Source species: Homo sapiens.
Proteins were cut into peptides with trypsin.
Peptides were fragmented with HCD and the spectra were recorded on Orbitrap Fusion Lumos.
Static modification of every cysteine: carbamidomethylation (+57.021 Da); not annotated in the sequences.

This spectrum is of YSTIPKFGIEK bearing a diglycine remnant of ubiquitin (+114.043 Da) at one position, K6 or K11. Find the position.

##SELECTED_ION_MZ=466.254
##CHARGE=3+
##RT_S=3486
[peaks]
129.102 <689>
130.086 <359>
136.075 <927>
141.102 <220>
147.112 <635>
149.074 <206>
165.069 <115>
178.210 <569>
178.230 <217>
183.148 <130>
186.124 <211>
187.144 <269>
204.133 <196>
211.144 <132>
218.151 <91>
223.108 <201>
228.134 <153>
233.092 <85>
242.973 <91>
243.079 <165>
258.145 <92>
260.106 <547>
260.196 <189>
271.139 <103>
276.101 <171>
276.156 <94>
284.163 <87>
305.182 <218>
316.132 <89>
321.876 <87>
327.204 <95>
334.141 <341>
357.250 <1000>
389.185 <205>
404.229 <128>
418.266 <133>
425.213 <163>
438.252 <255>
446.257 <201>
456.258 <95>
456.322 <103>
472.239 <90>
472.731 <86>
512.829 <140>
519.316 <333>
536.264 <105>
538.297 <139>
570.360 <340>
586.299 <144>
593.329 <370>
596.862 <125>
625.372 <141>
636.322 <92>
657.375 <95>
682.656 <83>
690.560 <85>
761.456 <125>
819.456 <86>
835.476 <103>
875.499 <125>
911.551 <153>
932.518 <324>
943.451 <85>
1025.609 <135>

It is K6, and not K11, that fits y1 at 147.112, y4 at 446.257 and y5 at 593.329. Answer: K6 (YSTIPK[+114.0429]FGIEK).

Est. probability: 99%
Annotated peaks: [(129.102, "y1-H2O"), (130.086, "y1-NH3"), (136.075, "immonium Y"), (147.112, "y1"), (223.108, "a2"), (233.092, "b2-H2O"), (258.145, "y2-H2O"), (276.156, "y2"), (334.141, "b3-H2O"), (446.257, "y4"), (593.329, "y5"), (657.375, "int PK[+114.0429]FGI"), (835.476, "y6"), (932.518, "y7")]